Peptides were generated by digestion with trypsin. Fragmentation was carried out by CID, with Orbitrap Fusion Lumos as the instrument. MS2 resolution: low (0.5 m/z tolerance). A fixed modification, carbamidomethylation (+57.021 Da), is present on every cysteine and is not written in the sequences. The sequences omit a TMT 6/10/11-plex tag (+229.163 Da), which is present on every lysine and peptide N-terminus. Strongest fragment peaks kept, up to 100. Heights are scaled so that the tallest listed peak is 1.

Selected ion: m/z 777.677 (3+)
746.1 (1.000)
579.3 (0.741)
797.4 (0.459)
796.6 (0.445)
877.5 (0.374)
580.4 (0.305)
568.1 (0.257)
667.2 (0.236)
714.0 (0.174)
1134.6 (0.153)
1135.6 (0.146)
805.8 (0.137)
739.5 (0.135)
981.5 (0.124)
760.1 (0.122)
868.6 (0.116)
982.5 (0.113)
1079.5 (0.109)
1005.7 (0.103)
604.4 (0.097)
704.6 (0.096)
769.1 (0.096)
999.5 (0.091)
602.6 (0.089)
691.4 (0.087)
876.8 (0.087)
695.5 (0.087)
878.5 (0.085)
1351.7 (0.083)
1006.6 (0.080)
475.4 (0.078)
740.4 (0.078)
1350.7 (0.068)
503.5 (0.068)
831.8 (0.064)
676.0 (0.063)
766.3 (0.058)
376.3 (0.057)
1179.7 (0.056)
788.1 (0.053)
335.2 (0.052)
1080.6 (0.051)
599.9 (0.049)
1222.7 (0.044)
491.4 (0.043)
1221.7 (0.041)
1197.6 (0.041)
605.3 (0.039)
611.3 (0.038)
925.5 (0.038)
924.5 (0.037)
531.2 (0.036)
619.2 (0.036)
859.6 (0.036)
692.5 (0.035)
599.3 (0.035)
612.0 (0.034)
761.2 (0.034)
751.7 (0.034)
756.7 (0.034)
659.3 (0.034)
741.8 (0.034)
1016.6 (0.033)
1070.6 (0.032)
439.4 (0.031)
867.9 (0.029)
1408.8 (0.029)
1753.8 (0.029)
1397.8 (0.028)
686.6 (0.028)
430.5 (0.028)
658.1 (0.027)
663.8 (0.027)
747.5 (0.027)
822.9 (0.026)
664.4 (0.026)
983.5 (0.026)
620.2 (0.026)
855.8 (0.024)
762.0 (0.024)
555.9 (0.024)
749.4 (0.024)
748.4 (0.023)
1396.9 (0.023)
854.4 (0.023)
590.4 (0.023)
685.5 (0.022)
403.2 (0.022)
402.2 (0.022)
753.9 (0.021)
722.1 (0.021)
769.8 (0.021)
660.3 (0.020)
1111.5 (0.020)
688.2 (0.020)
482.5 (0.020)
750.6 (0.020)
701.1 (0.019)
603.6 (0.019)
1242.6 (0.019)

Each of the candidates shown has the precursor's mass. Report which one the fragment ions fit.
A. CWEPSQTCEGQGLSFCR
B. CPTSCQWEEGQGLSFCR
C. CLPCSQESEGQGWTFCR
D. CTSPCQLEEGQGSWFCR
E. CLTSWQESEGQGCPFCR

Result: E, CLTSWQESEGQGCPFCR.

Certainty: 99%
Assignments:
| m/z | ion |
|---|---|
| 335.2 | y2 |
| 475.4 | a2 |
| 491.4 | y8^2 |
| 503.5 | b2 |
| 555.9 | y9^2 |
| 568.1 | b7^2 |
| 579.3 | y4 |
| 580.4 | y4 isotope |
| 599.3 | y10^2 |
| 602.6 | b8-H2O^2 |
| 604.4 | b3 |
| 605.3 | b3 isotope |
| 676.0 | b9^2 |
| 691.4 | b4 |
| 692.5 | b4 isotope |
| 695.5 | b10-H2O^2 |
| 704.6 | b10^2 |
| 739.5 | y5 |
| 740.4 | y5 isotope |
| 796.6 | y6 |
| 859.6 | b5-H2O |
| 876.8 | b13^2 |
| 877.5 | b5 |
| 878.5 | b5 isotope |
| 924.5 | y7 |
| 925.5 | b14^2 |
| 981.5 | y8 |
| 1005.7 | b6 |
| 1006.6 | b6 isotope |
| 1134.6 | b7 |
| 1197.6 | y10 |
| 1221.7 | b8 |
| 1350.7 | b9 |